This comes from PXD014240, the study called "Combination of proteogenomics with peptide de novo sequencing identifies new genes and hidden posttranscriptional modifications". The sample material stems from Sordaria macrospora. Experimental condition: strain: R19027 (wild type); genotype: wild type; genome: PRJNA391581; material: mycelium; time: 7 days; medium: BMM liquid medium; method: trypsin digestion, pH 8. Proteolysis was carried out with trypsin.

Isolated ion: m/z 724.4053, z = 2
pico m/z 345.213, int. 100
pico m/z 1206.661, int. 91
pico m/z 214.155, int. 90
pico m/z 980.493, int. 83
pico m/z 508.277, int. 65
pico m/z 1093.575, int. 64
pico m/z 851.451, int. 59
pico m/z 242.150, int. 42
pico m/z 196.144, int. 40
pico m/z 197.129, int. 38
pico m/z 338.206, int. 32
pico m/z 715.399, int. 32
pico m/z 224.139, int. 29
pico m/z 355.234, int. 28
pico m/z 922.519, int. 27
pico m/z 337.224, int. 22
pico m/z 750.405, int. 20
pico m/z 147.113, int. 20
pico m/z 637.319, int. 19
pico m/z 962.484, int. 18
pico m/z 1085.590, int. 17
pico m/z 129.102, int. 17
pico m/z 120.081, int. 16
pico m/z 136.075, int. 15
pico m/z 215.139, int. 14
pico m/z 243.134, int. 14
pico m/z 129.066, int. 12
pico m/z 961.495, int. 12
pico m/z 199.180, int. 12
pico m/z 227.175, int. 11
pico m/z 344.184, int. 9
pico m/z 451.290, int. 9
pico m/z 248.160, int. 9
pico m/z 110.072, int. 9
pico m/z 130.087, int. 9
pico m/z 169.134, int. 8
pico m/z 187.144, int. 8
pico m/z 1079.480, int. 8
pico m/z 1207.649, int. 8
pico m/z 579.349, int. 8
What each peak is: 147.113 y1; 248.160 y2; 345.213 y3; 508.277 y4; 637.319 y5; 750.405 y6; 851.451 y7; 980.493 y8; 1093.575 y9; 1206.661 y10; 242.150 b2; 355.234 b3; 129.102 y1-18; 130.087 y1-17; 962.484 y8-18; 224.139 b2-18; 337.224 b3-18; 338.206 b3-17; 451.290 b4-17; 579.349 b5-18; 922.519 b8-18; 1085.590 b9-18; 214.155 a2; 715.399 precursor-18^2; 187.144 int TL-28; 197.129 int TL-18; 199.180 int IL-28; 215.139 int TL; 227.175 int IL; 243.134 int LE; 344.184 int LET; 136.075 immonium Y
Proposed peptide: QILLETLEYPTK [0.99]
Modified residues: none | Formula: C67H110N14O21 | Theoretical neutral mass: 1446.7970 Da | Precursor error: -0.7 ppm | Share of listed intensity explained: 90% | Cleavages seen: 10 of 11 | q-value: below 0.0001 | Organism: Sordaria macrospora